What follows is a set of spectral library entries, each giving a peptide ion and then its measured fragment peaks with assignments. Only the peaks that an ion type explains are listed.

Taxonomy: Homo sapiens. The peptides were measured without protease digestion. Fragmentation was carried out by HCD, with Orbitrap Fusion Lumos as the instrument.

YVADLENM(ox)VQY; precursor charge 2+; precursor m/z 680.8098
```text
136.076 88 "imm Y"
182.081 45 "y1"
228.134 16 "VQ internal"
235.144 100 "a2"
243.134 7 "LE internal"
262.086 19 "NM(ox) internal"
263.139 55 "b2"
292.129 59 "y2-H2O"
293.114 48 "y2-NH3"
300.155 6 "ADL internal"
310.140 13 "y2"
361.154 10 "NM(ox)V internal"
373.119 12 "ENM(ox)-H2O internal"
375.170 7 "M(ox)VQ internal"
391.129 9 "ENM(ox) internal"
409.208 6 "y3"
449.204 14 "b4"
489.213 8 "NM(ox)VQ internal"
490.200 5 "ENM(ox)V internal"
504.212 8 "LENM(ox) internal"
562.290 10 "b5"
653.265 5 "y5-NH3"
691.336 7 "b6"
805.374 36 "b7"
935.378 11 "b8-NH3"
952.404 33 "b8"
1034.474 6 "y9-CH4SO"
1051.474 7 "b9"
```
Chance of being right: 99%

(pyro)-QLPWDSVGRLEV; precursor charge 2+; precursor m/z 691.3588
```text
118.086 7 "y1"
197.128 8 "a2"
215.139 6 "LE-CO internal"
229.118 20 "y2-H2O"
243.134 13 "LE internal"
247.129 6 "y2"
256.144 38 "PW-CO internal"
284.139 44 "PW internal"
322.176 17 "b3"
399.166 80 "PWD internal"
480.259 10 "a4"
486.198 19 "PWDS internal"
508.258 5 "b4"
511.758 6 "b9²⁺"
516.314 7 "y4"
555.325 5 "y5-H2O"
570.294 18 "y10-H2O²⁺"
573.335 75 "y5"
579.301 82 "y10²⁺"
672.404 27 "y6"
710.316 7 "b6"
759.435 76 "y7"
856.452 12 "y8-H2O"
874.462 100 "y8"
1022.504 30 "b9"
1060.542 46 "y9"
1107.596 10 "a10"
1135.587 23 "b10"
1157.595 5 "y10"
1264.630 28 "b11"
```
Chance of being right: 99%

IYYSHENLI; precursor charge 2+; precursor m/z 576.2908
```text
110.072 7 "imm H"
132.102 21 "y1"
136.076 80 "imm Y"
225.098 4 "SH internal"
245.186 10 "y2"
249.160 100 "a2"
267.108 6 "HE internal"
277.155 27 "b2"
354.141 5 "SHE internal"
370.151 4 "YSH-H2O internal"
381.152 5 "HEN internal"
388.162 10 "YSH internal"
454.201 11 "b7²⁺"
468.184 8 "SHEN internal"
494.235 6 "HENL internal"
517.205 17 "YSHE internal"
551.225 5 "YYSH internal"
625.331 14 "y5"
695.342 4 "y6-NH3"
712.363 15 "y6"
793.353 16 "b6"
857.417 10 "y7-H2O"
858.403 18 "y7-NH3"
875.427 57 "y7"
879.401 15 "a7"
889.388 6 "b7-H2O"
890.374 7 "b7-NH3"
907.395 84 "b7"
992.483 8 "a8"
1003.458 5 "b8-NH3"
1020.479 28 "b8"
1038.490 34 "y8"
```
Chance of being right: 99%

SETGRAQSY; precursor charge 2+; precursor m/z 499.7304
```text
136.076 9 "imm Y"
182.081 19 "y1"
189.087 47 "a2"
199.072 2 "b2-H2O"
200.103 1 "AQ internal"
217.082 33 "b2"
251.103 2 "y2-H2O"
269.113 18 "y2"
315.178 2 "TGR internal"
318.130 2 "b3"
356.674 2 "b7-H2O²⁺"
383.179 1 "y7-NH3²⁺"
400.188 3 "b8-H2O²⁺"
490.724 5 "parent-H2O²⁺"
531.254 4 "b5"
574.293 1 "a6"
602.288 3 "b6"
624.313 1 "y5"
664.304 2 "y6-NH3"
681.332 21 "y6"
702.353 6 "a7"
712.336 4 "b7-H2O"
730.348 22 "b7"
764.368 6 "y7-H2O"
765.355 9 "y7-NH3"
782.379 100 "y7"
789.385 5 "a8"
799.370 7 "b8-H2O"
817.380 10 "b8"
893.406 4 "y8-H2O"
911.424 2 "y8"
```
Chance of being right: 99%

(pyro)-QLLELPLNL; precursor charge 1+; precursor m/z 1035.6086
```text
183.149 44 "LP-CO internal"
211.144 65 "LP internal"
228.135 24 "y2-H2O"
243.134 90 "LE internal"
246.145 60 "y2"
310.213 17 "a3"
325.187 76 "PLN internal"
338.207 81 "b3"
359.229 12 "y3"
439.257 35 "y4-NH3"
456.283 100 "y4"
467.249 78 "b4"
569.362 15 "y5"
580.336 16 "b5"
```
Chance of being right: 99%